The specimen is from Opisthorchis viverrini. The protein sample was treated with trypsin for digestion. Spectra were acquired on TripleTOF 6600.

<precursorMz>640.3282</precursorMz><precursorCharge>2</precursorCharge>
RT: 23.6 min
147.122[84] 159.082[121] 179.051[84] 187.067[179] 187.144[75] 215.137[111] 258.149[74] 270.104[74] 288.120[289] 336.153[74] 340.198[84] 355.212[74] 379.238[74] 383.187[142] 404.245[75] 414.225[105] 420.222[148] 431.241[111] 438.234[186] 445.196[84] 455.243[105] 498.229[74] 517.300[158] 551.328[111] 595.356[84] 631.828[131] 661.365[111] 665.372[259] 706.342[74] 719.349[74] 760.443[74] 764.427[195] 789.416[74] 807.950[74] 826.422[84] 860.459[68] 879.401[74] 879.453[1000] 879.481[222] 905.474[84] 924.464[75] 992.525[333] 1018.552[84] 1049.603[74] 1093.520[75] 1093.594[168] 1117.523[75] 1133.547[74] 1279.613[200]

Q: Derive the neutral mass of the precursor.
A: 1278.642 Da; that is (m/z − 1.00728) times 2.

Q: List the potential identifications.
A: ADTLDVNIQYK
Confidence: firm

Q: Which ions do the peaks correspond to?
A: b3-H2O = 270.10 | b3 = 288.12 | b4-H2O = 383.19 | y3-H2O = 420.22 | y3 = 438.23 | internal-DTLD = 445.20 | b5-H2O = 498.23 | y4 = 551.33 | prec-NH3 2+ = 631.83 | y5 = 665.37 | y6 = 764.43 | y7 = 879.45 | y8 = 992.53 | y9 = 1093.59 | b10 = 1133.55